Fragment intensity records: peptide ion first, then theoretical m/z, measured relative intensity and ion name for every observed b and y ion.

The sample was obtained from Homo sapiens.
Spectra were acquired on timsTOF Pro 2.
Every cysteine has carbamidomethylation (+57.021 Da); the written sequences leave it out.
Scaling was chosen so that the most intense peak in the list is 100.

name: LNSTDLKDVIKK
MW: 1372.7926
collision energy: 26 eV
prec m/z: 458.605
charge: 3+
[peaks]
275.21 83.5 (y(2)), 365.74 55.3 (y(6)++), 422.29 51.9 (y(7)++), 487.36 38.8 (y(4)), 531.24 63.3 (b(5)), 573.84 81.0 (y(10)++)
602.39 100.0 (y(5)), 630.86 62.0 (y(11)++), 730.48 58.3 (y(6)), 843.57 38.8 (y(7)), 986.52 49.8 (b(9)), 1059.64 35.9 (y(9))
$$$$

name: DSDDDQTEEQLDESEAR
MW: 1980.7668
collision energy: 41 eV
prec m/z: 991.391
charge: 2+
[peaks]
246.16 64.2 (y(2)), 375.20 46.2 (y(3)), 433.12 58.5 (b(4)), 462.23 89.6 (y(4)), 548.15 72.1 (b(5)), 591.27 37.8 (y(5))
676.21 29.5 (b(6)), 706.30 100.0 (y(6)), 777.25 50.2 (b(7)), 819.38 22.7 (y(7)), 906.30 61.8 (b(8)), 947.44 50.2 (y(8))
1035.34 10.8 (b(9)), 1076.49 31.5 (y(9)), 1520.55 49.4 (b(13))
$$$$

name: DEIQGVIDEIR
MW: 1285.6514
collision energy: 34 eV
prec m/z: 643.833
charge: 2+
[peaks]
245.08 58.4 (b(2)), 288.20 95.9 (y(2)), 358.16 67.0 (b(3)), 642.31 40.6 (b(6)), 645.36 70.1 (y(5)), 744.43 62.5 (y(6))
801.45 100.0 (y(7)), 870.42 16.2 (b(8)), 929.51 10.2 (y(8)), 1042.59 41.6 (y(9))
$$$$

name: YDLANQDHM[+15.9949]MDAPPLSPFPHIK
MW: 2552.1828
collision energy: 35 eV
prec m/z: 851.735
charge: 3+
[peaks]
494.31 32.3 (y(4)), 518.30 52.0 (y(9)++), 566.83 100.0 (y(10)++), 675.76 55.2 (b(11)++), 711.28 73.0 (b(12)++), 759.80 53.6 (b(13)++)
820.35 40.3 (b(7)), 825.46 43.1 (y(7)), 1035.60 38.7 (y(9)), 1138.05 66.1 (y(20)++)
$$$$

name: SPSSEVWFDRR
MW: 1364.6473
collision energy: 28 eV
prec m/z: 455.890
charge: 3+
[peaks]
272.12 14.8 (b(3)), 331.22 18.2 (y(2)), 439.74 40.6 (y(6)++), 446.25 48.4 (y(3)), 504.26 27.4 (y(7)++), 547.77 28.4 (y(8)++)
587.27 24.5 (b(6)), 591.29 100.0 (y(9)++), 593.32 21.9 (y(4)), 596.28 38.5 (b(10)++), 639.81 30.7 (y(10)++), 779.39 8.6 (y(5))
$$$$

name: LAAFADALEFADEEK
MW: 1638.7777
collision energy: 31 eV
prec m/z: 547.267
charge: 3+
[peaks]
403.23 68.1 (b(4)), 405.20 56.6 (y(3)), 591.26 33.1 (y(5)), 660.34 75.3 (b(7)), 728.34 61.4 (y(13)++), 738.33 100.0 (y(6))
$$$$

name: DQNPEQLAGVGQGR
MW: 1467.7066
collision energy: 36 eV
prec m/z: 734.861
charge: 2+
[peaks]
232.14 87.0 (y(2)), 244.09 47.1 (b(2)), 358.14 100.0 (b(3)), 417.22 50.7 (y(4)), 516.29 60.5 (y(5)), 573.31 81.2 (y(6))
584.23 49.3 (b(5)), 644.35 61.4 (y(7)), 712.29 52.0 (b(6)), 757.43 48.4 (y(8)), 885.49 44.8 (y(9)), 896.41 38.6 (b(8))
953.43 40.8 (b(9)), 1014.53 61.9 (y(10)), 1109.52 44.4 (b(11)), 1111.59 43.9 (y(11)), 1225.63 38.6 (y(12))
$$$$

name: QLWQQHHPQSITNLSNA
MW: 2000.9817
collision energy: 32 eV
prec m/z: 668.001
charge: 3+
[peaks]
242.15 76.8 (b(2)), 291.13 69.4 (y(3)), 411.21 32.9 (b(6)++), 428.23 78.3 (b(3)), 479.74 79.8 (b(7)++), 528.26 62.0 (b(8)++)
592.29 48.8 (b(9)++), 635.81 43.8 (b(10)++), 684.35 70.6 (b(5)), 692.35 58.2 (b(11)++), 742.87 100.0 (b(12)++), 799.89 63.2 (b(13)++)
821.41 52.3 (b(6)), 856.44 50.4 (b(14)++), 899.95 23.3 (b(15)++), 956.97 40.3 (b(16)++), 958.46 29.1 (b(7))
$$$$

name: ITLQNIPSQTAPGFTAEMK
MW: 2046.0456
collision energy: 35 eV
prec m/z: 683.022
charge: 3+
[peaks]
440.72 70.3 (y(8)++), 478.23 27.2 (y(4)), 570.32 27.8 (b(5)), 579.28 25.6 (y(5)), 682.83 87.2 (y(13)++), 683.41 11.2 (b(6))
726.35 33.7 (y(6)), 780.46 18.8 (b(7)), 783.37 43.8 (y(7)), 867.49 29.1 (b(8)), 880.42 100.0 (y(8)), 951.46 35.0 (y(9))
1052.51 36.6 (y(10))
$$$$

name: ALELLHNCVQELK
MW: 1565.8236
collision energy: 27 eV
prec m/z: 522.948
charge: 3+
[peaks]
260.20 36.0 (y(2)), 427.26 24.8 (b(4)), 445.72 59.2 (y(7)++), 514.25 44.9 (y(8)++), 517.30 19.8 (y(4)), 570.80 64.4 (y(9)++)
616.37 34.4 (y(5)), 627.34 48.4 (y(10)++), 691.86 100.0 (y(11)++), 748.40 9.6 (y(12)++), 776.40 48.7 (y(6)), 890.44 18.5 (y(7))
$$$$

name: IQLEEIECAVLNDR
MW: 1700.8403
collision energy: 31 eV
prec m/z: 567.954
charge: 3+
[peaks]
242.15 25.0 (b(2)), 290.15 32.6 (y(2)), 355.23 34.4 (b(3)), 404.19 40.0 (y(3)), 484.28 30.6 (b(4)), 517.27 38.8 (y(4))
613.32 100.0 (b(5)), 616.34 65.3 (y(5)), 687.38 13.3 (y(6)), 726.40 19.9 (b(6)), 847.41 25.8 (y(7)), 855.45 28.8 (b(7))
976.45 26.3 (y(8)), 1218.58 17.9 (y(10))
$$$$

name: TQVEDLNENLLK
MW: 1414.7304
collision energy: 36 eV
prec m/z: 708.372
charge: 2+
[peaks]
329.18 88.3 (b(3)), 487.32 100.0 (y(4)), 616.37 80.0 (y(5)), 686.34 55.9 (b(6)), 730.41 81.4 (y(6)), 958.52 62.7 (y(8))
1087.56 54.5 (y(9)), 1186.63 68.9 (y(10))
$$$$

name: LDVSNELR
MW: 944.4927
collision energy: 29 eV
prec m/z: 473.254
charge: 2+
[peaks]
229.12 12.7 (b(2)), 288.20 25.7 (y(2)), 328.19 18.3 (b(3)), 417.25 14.0 (y(3)), 529.26 8.8 (b(5)), 531.29 15.6 (y(4))
618.32 66.1 (y(5)), 658.30 16.7 (b(6)), 717.39 100.0 (y(6)), 832.42 37.0 (y(7))
$$$$